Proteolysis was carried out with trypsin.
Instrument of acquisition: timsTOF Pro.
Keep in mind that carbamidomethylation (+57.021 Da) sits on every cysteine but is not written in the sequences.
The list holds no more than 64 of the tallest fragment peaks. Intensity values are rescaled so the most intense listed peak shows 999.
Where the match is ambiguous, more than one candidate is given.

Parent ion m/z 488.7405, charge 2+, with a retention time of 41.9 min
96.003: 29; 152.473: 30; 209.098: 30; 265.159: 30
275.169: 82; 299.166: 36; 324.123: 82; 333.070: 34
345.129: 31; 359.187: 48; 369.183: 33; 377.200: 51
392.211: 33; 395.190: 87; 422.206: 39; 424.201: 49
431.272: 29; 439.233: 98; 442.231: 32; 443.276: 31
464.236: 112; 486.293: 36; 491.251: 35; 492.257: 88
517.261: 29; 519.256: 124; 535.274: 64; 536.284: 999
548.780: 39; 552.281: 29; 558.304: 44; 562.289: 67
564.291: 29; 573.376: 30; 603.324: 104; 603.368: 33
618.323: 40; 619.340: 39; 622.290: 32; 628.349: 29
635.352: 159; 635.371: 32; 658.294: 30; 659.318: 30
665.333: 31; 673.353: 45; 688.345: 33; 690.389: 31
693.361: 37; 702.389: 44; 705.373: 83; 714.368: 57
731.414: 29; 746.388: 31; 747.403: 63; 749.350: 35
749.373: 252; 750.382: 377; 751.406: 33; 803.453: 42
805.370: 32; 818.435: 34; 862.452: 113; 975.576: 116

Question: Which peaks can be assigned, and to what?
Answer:
* 324.123 = b3-18
* 422.206 = y3-17
* 439.233 = y3
* 519.256 = y4-17
* 536.284 = y4
* 618.323 = y5-17
* 635.352 = y5
* 750.382 = y6

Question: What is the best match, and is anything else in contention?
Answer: EPDVPYTR
Confidence in the match: very high
Could also be: none

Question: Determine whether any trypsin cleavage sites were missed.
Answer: It has none.